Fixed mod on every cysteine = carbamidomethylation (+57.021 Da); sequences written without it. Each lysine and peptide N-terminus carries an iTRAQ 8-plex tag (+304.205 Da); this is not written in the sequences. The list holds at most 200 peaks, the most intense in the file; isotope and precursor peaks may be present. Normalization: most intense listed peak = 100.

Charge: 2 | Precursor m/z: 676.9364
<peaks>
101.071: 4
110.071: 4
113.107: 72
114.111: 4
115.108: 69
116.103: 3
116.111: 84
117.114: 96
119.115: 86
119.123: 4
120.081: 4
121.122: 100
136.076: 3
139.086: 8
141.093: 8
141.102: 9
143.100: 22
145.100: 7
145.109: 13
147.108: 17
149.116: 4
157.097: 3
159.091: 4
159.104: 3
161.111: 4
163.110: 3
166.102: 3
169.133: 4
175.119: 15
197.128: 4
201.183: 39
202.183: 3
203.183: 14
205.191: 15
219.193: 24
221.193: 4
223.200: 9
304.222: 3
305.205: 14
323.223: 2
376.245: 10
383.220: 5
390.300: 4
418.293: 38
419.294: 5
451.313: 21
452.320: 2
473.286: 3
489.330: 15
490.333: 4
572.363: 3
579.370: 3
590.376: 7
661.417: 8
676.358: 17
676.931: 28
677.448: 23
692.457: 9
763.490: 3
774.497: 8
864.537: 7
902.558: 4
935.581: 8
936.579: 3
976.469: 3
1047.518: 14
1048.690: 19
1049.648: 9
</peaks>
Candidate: LATALQK
Reliability: 99%
Precursor mass error: -4.9 ppm | Share of listed intensity explained: 65% | Bond coverage: 6 of 6 | Stretches of unproven order: none
Peak assignments: 101.071 [Q immonium] | 113.107 [reporter ion] | 114.111 [reporter ion] | 115.108 [reporter ion] | 116.103 [reporter ion] | 116.111 [reporter ion] | 117.114 [reporter ion] | 119.115 [reporter ion] | 121.122 [reporter ion] | 390.300 [a1] | 418.293 [b1] | 419.294 [b1 M+1] | 451.313 [y1] | 452.320 [y1 M+1] | 489.330 [b2] | 490.333 [b2 M+1] | 572.363 [b3-H2O] | 579.370 [y2] | 590.376 [b3] | 661.417 [b4] | 676.931 [precursor++] | 692.457 [y3] | 763.490 [y4] | 774.497 [b5] | 864.537 [y5] | 902.558 [b6] | 935.581 [y6] | 936.579 [y6 M+1]

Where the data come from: Enzyme used for proteolysis: trypsin. Which instrument? Q Exactive.